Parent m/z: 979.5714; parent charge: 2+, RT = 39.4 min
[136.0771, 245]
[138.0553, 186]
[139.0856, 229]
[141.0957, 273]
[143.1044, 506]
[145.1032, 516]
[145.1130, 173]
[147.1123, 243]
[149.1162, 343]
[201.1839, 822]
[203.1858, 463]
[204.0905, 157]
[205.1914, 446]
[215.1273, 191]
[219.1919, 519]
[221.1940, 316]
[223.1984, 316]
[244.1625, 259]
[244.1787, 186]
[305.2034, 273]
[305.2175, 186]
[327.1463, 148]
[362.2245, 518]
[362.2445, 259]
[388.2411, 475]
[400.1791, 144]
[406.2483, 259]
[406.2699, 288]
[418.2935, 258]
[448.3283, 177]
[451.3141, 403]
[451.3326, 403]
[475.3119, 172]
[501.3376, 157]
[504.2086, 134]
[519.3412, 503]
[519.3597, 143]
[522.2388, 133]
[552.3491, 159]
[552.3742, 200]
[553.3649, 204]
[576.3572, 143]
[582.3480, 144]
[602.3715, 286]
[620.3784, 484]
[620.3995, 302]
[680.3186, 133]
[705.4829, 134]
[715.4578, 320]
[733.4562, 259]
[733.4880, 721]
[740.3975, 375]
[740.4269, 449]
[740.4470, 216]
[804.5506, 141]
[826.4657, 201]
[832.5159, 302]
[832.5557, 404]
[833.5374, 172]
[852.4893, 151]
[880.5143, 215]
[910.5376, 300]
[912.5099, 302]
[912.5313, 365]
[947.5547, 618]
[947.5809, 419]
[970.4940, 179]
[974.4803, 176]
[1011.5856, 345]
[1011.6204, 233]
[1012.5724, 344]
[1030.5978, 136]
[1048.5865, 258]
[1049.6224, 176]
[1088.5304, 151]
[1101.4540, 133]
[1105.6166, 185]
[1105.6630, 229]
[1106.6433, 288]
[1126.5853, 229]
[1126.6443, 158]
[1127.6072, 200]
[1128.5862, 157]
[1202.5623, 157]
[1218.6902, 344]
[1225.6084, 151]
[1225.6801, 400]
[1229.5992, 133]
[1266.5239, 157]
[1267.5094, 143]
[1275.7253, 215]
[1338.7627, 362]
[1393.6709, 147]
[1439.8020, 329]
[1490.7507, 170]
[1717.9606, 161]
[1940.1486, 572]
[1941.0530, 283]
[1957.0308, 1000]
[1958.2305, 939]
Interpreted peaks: y1 451.3141, y2 552.3742, y4 740.4269, y6 910.5376, y7 1011.5856, y9 1225.6801, y10 1338.7627, y11 1439.8020, b2 519.3412, b3 620.3995, b4 733.4880, b5 832.5557, b6 947.5809, b10 1275.7253, b2-H2O 501.3376, b3-H2O 602.3715, b4-H2O 715.4578, b7-H2O 1030.5978, a4 705.4829, a5 804.5506
Candidate: (+304.21)-TLTIVDTGIGMTK(+304.21)
Estimated confidence: toss-up
Other contenders: (+304.21)-TLTLVDTGIGMTK(+304.21) [toss-up]
The I/L forms fit the peaks equally well.
Observed mass: 1957.128 Da

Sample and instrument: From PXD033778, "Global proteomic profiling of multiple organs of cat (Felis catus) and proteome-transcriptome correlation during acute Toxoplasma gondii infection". The sample was sourced from Felis catus. Sample details: time: 7 days post-infection. The proteins underwent trypsin digestion. The data come from TripleTOF 5600.